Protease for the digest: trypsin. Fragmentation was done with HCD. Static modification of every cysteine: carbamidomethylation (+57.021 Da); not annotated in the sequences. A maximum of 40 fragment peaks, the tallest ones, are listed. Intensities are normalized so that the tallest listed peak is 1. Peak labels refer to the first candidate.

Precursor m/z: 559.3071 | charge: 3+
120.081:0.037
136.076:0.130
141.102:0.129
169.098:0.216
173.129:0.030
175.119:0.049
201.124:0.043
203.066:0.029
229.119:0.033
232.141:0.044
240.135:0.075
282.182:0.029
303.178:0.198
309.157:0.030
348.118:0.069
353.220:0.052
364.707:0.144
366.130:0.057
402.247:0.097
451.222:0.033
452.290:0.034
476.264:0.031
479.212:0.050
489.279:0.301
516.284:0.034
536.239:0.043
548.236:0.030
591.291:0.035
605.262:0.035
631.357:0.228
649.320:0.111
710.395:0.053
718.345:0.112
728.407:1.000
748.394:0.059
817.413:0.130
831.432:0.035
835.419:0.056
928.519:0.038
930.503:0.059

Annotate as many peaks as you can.
175.119 y1 | 232.141 y2 | 303.178 y3 | 402.247 y4 | 489.279 y5 | 631.357 y7 | 728.407 y8 | 364.707 y8++ | 928.519 y10 | 203.066 b2 | 366.130 b3 | 479.212 b4 | 536.239 b5 | 649.320 b6 | 748.394 b7 | 835.419 b8 | 710.395 y8-H2O | 348.118 b3-H2O | 817.413 b8-H2O | 930.503 b9-H2O | 451.222 a4 | 141.102 int PA-CO | 169.098 int PA | 173.129 int SL-CO | 201.124 int SL | 240.135 int PAA | 282.182 int LPA | 353.220 int LPAA | 136.076 immonium Y

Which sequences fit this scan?
N[+0.9840]SYLGLVSLPAASVAGR, 0.99

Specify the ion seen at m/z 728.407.
mz=728.407; ion=y8; description=the last 8 residues (PAASVAGR), charge 1+

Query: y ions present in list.
y1, y2, y3, y4, y5, y7, y8 and y10.

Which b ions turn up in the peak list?
b2, b3, b4, b5, b6, b7 and b8.